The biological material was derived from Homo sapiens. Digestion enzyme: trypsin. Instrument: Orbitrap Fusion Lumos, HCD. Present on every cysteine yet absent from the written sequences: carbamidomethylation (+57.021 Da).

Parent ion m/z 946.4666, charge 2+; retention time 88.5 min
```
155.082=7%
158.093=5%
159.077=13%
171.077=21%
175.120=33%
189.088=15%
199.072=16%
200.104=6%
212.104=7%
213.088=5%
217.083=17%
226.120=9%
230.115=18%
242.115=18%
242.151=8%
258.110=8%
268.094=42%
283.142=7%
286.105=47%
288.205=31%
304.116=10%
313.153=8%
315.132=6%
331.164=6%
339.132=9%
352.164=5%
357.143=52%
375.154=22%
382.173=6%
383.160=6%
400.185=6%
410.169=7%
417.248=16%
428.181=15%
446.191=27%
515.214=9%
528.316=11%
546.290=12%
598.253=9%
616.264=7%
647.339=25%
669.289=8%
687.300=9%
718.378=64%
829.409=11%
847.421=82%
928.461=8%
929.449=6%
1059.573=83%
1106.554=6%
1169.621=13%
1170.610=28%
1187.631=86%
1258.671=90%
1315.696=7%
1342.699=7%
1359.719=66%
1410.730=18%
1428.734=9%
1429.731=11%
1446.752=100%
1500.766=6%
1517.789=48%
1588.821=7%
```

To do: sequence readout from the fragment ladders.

Precursor m/z = 946.4666, charge = 2+, neutral mass = 1890.919 Da.

y ladder as read from the C-terminus, with water plus a proton (19.018) as the base:
y1 175.120: +156.102 = R
y2 288.205: +113.085 = L/I
y3 417.248: +129.043 = E
y4 546.290: +129.042 = E
y5 647.339: +101.049 = T
y6 718.378: +71.039 = A
y7 847.421: +129.043 = E
y9 1059.573: +212.152 = a mass that would fit L/I + V
y10 1187.631: +128.058 = Q
y11 1258.671: +71.040 = A
y12 1359.719: +101.048 = T
y13 1446.752: +87.033 = S
y14 1517.789: +71.037 = A
y15 1588.821: +71.032 = A
Spacing between the final y ion and MH+: 303.10 = an unread stretch

b-ion series, N-terminus onward, starting at 1.007 (a proton):
b2 217.083: +216.076 = a mass that would fit D + T, or E + S
b3 304.116: +87.033 = S
b4 375.154: +71.038 = A
b5 446.191: +71.037 = A

Partial sequence: {216.076}SAASTAQ{212.152}EATEELR. Mass does not tell L from I, so L stands for either.

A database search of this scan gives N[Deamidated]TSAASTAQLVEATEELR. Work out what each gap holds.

216.076 Da is N[Deamidated]T, whose residues add up to 216.075.
212.152 Da is LV, whose residues add up to 212.152.
Total: 1890.917 Da calculated, 1890.919 Da from the precursor.

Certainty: confident
Ion assignments:
158.093: y1-NH3+
159.077: SA internal
175.120: y1+
189.088: a2+
199.072: b2-H2O+
200.104: AQ internal
212.104: SAA-H2O internal
217.083: b2+
230.115: SAA internal
242.151: QL internal
286.105: b3-H2O+
288.205: y2+
304.116: b3+
331.164: TSAA internal
357.143: b4-H2O+
375.154: b4+
417.248: y3+
428.181: b5-H2O+
446.191: b5+
515.214: b6-H2O+
546.290: y4+
616.264: b7-H2O+
647.339: y5+
687.300: b8-H2O+
718.378: y6+
829.409: y7-H2O+
847.421: y7+
1059.573: y9+
1169.621: y10-H2O+
1170.610: y10-NH3+
1187.631: y10+
1258.671: y11+
1342.699: y12-NH3+
1359.719: y12+
1428.734: y13-H2O+
1429.731: y13-NH3+
1446.752: y13+
1500.766: y14-NH3+
1517.789: y14+
1588.821: y15+